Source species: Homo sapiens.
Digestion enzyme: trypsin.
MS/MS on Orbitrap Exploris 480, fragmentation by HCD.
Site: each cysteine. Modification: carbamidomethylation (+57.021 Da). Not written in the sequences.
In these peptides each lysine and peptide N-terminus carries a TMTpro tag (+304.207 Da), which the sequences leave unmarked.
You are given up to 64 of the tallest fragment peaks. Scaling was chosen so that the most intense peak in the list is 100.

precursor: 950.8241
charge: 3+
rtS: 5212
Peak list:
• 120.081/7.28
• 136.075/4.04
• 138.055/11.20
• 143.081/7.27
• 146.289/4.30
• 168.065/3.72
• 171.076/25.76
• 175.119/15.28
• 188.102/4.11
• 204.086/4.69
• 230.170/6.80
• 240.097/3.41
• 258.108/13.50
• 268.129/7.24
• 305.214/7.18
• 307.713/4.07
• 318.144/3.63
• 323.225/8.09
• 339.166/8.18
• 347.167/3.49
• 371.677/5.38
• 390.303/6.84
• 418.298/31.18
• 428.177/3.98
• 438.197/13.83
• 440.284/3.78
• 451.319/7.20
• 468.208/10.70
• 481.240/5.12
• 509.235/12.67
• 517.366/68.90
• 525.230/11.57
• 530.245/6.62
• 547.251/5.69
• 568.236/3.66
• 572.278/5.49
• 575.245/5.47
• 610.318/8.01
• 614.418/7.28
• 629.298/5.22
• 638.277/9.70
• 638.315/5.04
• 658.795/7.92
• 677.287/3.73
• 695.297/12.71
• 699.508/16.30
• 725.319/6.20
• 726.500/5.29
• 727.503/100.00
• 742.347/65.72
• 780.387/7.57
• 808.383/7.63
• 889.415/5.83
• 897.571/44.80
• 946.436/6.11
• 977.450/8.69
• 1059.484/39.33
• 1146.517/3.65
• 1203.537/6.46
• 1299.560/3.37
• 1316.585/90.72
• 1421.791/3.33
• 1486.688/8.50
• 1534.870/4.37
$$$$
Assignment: IVPLP(ox)GPP(ox)GAEGLP(ox)GSP(ox)GFP(ox)GPQGDR (leaning)
Measured neutral mass: 2849.450 Da
Peak labels:
175.12	y1 +R
347.17	y3 +GD
572.28	y5 +PQ
629.30	y6 +G
742.35	y7 +P(ox)
371.68	y7 2+
889.42	y8 +F
946.44	y9 +G
1059.48	y10 +P(ox)
530.25	y10 2+
1146.52	y11 +S
1203.54	y12 +G
1316.59	y13 +P(ox)
658.80	y13 2+
1486.69	y15 +GL
977.45	y20 2+
418.30	b1 +I
517.37	b2 +V
614.42	b3 +P
727.50	b4 +L
897.57	b6 +P(ox)G
1421.79	b12
1534.87	b13 +L
725.32	y7-NH3
1299.56	y13-NH3
390.30	a1
699.51	a4
143.08	int P(ox)G-CO
171.08	int P(ox)G
240.10	int GAE-H2O
258.11	int GAE
268.13	int P(ox)GP
318.14	int P(ox)GF
339.17	int PP(ox)GA
428.18	int P(ox)GAEG
438.20	int P(ox)GPP(ox)G
468.21	int PP(ox)GAE
509.24	int P(ox)GPP(ox)GA
525.23	int PP(ox)GAEG
568.24	int P(ox)GPQGD
575.25	int P(ox)GSP(ox)GF
120.08	imm. F
305.21	cleaved tag